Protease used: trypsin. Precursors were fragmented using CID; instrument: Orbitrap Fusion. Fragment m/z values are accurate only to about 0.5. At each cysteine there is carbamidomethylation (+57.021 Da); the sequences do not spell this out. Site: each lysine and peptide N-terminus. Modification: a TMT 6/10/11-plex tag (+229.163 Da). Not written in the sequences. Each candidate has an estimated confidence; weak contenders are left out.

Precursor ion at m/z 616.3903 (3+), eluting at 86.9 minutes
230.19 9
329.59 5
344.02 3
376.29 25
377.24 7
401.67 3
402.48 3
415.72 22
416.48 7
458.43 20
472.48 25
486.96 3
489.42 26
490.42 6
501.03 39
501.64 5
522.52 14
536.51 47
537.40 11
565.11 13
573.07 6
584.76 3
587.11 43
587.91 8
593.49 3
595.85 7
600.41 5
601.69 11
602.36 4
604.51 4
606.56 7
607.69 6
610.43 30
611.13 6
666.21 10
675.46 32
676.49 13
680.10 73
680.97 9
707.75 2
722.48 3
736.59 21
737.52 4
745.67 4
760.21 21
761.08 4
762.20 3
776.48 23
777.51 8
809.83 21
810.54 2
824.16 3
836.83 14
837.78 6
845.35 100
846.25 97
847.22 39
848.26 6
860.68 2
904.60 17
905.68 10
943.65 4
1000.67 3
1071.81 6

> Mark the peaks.
376.29 -> y1 +K; 489.42 -> y2 +I; 675.46 -> y4 +GE; 776.48 -> y5 +T; 904.60 -> y7 +GA; 760.21 -> y11 2+; 943.65 -> b5; 472.48 -> b5 2+; 1000.67 -> b6 +G; 501.03 -> b6 2+; 1071.81 -> b7 +A; 536.51 -> b7 2+; 587.11 -> b8 2+ +T; 680.10 -> b10 2+ +GE; 736.59 -> b11 2+ +I; 600.41 -> y3-H2O; 610.43 -> p-H2O 3+; 377.24 -> y1 13C; 490.42 -> y2 13C; 676.49 -> y4 13C; 777.51 -> y5 13C; 905.68 -> y7 13C

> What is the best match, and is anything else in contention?
VKGSLGATGEIK (confidence 99%)

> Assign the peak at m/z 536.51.
For m/z 536.51, the assignment is b7 2+: the first 7 residues (VKGSLGA), charge 2+.

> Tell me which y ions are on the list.
y1, y2, y4, y5, y7 and y11.

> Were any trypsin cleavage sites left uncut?
It contains 1, located after K2.

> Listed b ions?
b5, b6, b7, b8, b10 and b11.